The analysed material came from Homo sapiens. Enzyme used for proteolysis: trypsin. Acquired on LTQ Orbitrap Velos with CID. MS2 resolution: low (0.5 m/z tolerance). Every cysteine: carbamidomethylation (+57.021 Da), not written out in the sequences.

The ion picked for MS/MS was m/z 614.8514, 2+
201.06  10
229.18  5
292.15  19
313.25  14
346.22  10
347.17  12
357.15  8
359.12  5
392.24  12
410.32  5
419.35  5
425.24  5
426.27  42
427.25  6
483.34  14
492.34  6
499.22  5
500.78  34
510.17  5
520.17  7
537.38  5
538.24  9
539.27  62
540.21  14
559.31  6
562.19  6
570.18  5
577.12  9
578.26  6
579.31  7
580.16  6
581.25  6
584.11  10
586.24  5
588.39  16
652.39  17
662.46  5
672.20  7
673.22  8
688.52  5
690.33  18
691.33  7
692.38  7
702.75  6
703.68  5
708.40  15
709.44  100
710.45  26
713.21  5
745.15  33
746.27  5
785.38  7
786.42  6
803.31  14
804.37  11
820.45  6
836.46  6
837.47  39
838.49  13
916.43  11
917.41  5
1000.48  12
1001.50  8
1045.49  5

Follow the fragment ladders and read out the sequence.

Precursor m/z 614.8514, charge 2+, neutral mass 1227.688 Da.

y series, read from the C-terminus, starting from water plus a proton (19.018):
y2 313.25: +294.23 = maybe F + F, or F + M(+15.99), or M + Y, or M(+15.99) + M(+15.99); order not shown
y3 426.27: +113.02 = L/I
y4 539.27: +113.00 = L/I
y5 652.39: +113.12 = L/I
y6 709.44: +57.05 = G
y7 837.47: +128.03 = K/Q
y8 1000.48: +163.01 = Y
What remains between the final y ion and the whole peptide (MH+)? 228.22 = maybe D + L/I, or E + V, or M + P, or N + N; order not shown

Stepping through the b ions from the N-terminus, beginning from a proton (1.007):
b2 229.18: +228.17 = maybe D + L/I, or E + V, or M + P, or N + N; order not shown
b3 392.24: +163.06 = Y
b4 520.17: +127.93 = K/Q
b5 577.12: +56.95 = G
b6 690.33: +113.21 = L/I
b7 803.31: +112.98 = L/I
b8 916.43: +113.12 = L/I
From the last b ion to the whole peptide (MH+ - H2O): 294.25 = maybe F + F, or F + M(+15.99), or M + Y, or M(+15.99) + M(+15.99); order not shown

What the steps support is [228.17]Y(K/Q)GLLL[294.23]; they leave the rest open. Read L as L or I.

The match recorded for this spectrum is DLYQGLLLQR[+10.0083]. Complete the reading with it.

228.17 Da is DL, whose residues add up to 228.111.
294.23 Da is QR[+10.0083], whose residues add up to 294.168.
Whole peptide: calculated 1227.685 Da, measured 1227.688.

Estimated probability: 0.99
Interpreted peaks: 201.06: a2; 229.18: b2; 313.25: y2; 392.24: b3; 419.35: y7++; 426.27: y3; 427.25: y3 isotope; 500.78: y8++; 520.17: b4; 539.27: y4; 540.21: y4 isotope; 559.31: b5-H2O; 577.12: b5; 652.39: y5; 672.20: b6-H2O; 673.22: b6-NH3; 690.33: b6; 691.33: b6 isotope; 692.38: y6-NH3; 709.44: y6; 710.45: y6 isotope; 785.38: b7-H2O; 803.31: b7; 820.45: y7-NH3; 837.47: y7; 838.49: y7 isotope; 916.43: b8; 917.41: b8 isotope; 1000.48: y8; 1001.50: y8 isotope